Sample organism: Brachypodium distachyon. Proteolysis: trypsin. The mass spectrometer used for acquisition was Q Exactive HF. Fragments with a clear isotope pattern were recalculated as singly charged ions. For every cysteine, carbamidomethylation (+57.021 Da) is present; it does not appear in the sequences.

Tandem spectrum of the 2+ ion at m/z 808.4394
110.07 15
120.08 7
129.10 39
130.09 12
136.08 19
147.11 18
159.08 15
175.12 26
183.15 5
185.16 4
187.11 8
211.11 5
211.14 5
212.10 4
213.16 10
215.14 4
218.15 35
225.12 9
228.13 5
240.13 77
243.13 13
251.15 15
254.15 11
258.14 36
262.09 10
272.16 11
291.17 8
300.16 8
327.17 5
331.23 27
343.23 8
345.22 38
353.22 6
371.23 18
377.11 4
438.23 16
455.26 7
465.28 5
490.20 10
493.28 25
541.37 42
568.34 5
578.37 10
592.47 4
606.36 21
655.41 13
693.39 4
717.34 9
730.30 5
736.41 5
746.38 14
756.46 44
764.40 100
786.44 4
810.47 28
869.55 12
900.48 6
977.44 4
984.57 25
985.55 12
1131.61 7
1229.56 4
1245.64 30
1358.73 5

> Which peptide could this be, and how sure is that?
ASVLNM[Oxidation]DLTNPLLAK
Chance of being right: 0.99

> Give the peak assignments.
147.11 (y1), 218.15 (y2), 331.23 (y3), 541.37 (y5), 655.41 (y6), 756.46 (y7), 869.55 (y8), 984.57 (y9), 1131.61 (y10), 1245.64 (y11), 1358.73 (y12), 159.08 (b2), 258.14 (b3), 371.23 (b4), 129.10 (y1-H2O), 130.09 (y1-NH3), 240.13 (b3-H2O), 353.22 (b4-H2O), 730.30 (b7-NH3), 343.23 (a4), 183.15 (internal PL-CO), 185.16 (internal VL-CO), 187.11 (internal SV), 211.14 (internal PL), 212.10 (internal NP), 213.16 (internal VL), 215.14 (internal LT), 228.13 (internal LN), 262.09 (internal NM[Oxidation]), 377.11 (internal NM[Oxidation]D), 490.20 (internal LNM[Oxidation]D)

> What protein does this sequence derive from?
Heparanase-like protein 1 (LOC100827936, I1IH66), residues 65 to 79.